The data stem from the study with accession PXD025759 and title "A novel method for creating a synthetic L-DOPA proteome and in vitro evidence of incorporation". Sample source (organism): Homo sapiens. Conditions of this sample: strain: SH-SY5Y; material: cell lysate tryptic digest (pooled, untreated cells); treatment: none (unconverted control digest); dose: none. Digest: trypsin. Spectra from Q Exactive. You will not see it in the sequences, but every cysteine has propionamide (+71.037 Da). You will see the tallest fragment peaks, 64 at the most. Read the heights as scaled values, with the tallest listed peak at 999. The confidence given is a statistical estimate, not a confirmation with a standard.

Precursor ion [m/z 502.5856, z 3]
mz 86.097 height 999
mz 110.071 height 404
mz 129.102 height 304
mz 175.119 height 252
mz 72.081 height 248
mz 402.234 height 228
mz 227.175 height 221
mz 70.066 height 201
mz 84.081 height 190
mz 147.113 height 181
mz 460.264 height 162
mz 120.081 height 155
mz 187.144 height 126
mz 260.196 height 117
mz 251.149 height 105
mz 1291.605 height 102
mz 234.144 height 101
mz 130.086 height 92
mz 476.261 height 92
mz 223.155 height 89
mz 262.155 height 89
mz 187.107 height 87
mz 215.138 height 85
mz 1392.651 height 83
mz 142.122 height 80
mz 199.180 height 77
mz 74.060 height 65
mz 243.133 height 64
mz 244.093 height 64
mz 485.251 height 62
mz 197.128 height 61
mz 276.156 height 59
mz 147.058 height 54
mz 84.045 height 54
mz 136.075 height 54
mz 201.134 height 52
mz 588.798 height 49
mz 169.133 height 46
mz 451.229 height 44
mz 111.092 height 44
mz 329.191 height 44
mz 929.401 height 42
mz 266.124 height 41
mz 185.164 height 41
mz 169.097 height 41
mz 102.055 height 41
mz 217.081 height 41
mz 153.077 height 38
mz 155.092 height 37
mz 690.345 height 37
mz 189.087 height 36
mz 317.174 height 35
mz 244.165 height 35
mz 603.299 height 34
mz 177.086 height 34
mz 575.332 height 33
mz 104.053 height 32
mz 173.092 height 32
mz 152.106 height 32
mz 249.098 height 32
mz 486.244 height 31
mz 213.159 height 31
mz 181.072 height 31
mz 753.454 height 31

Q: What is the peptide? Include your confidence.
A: LTDCVVMRDPASK (99%)

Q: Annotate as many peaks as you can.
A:
70.066,immonium P
72.081,immonium V
74.060,y1++
84.081,immonium K-NH3
86.097,immonium L/I
104.053,immonium M
129.102,y1-H2O
130.086,y1-NH3
147.113,y1
169.097,int(PA)
187.144,a2
189.087,int(TD-CO)
197.128,b2-H2O
215.138,b2
217.081,int(TD)
234.144,y2
402.234,y4
486.244,b8-H2O++
588.798,y10++
1291.605,y11
1392.651,y12

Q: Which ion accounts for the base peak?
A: m/z 86.097 = immonium L/I; the immonium ion of leucine or isoleucine.

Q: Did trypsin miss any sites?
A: The enzyme failed to cut after R8, giving a count of 1.

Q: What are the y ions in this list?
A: y1, y2, y4, y10, y11 and y12.